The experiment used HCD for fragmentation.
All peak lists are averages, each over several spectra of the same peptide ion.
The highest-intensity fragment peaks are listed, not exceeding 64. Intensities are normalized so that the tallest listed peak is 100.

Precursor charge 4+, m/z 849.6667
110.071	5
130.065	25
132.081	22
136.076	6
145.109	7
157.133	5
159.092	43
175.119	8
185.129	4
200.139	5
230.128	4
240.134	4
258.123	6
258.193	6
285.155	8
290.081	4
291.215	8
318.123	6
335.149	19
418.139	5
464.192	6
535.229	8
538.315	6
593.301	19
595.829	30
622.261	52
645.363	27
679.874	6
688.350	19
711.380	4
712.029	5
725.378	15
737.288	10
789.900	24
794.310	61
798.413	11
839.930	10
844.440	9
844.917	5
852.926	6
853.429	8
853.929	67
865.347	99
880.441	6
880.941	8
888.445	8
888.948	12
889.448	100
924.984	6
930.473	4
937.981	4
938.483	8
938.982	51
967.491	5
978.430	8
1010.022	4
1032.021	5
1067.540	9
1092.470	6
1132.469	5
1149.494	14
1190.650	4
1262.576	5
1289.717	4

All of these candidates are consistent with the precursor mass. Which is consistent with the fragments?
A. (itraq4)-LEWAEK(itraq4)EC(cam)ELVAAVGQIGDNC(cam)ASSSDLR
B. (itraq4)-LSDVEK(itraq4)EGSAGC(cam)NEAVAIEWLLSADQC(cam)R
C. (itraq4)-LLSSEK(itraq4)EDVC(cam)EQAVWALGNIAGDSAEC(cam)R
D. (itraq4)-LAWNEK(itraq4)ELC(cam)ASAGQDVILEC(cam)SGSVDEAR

C ((itraq4)-LLSSEK(itraq4)EDVC(cam)EQAVWALGNIAGDSAEC(cam)R). Matched b and y ions stand at 2 for A, 6 for B, 25 for C and 2 for D.

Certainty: firm
Interpreted peaks: 175.119 y1 | 335.149 y2 | 464.192 y3 | 535.229 y4 | 622.261 y5 | 737.288 y6 | 794.310 y7 | 865.347 y8 | 978.430 y9 | 1092.470 y10 | 1149.494 y11 | 1262.576 y12 | 258.193 b1 | 538.315 b7^2 | 1190.650 b8 | 595.829 b8^2 | 1289.717 b9 | 645.363 b9^2 | 725.378 b10^2 | 789.900 b11^2 | 853.929 b12^2 | 889.448 b13^2 | 938.982 b14^2 | 1032.021 b15^2 | 1067.540 b16^2 | 318.123 y2-17 | 1132.469 y11-17 | 844.917 b12-18^2 | 880.441 b13-18^2 | 880.941 b13-17^2 | 930.473 b14-17^2 | 157.133 AL-28 internal | 185.129 AL internal | 230.128 WA-28 internal | 258.123 WA internal | 285.155 LGN internal | 290.081 C(cam)E internal | 418.139 C(cam)EQ internal | 159.092 immonium W | 145.109 intact tag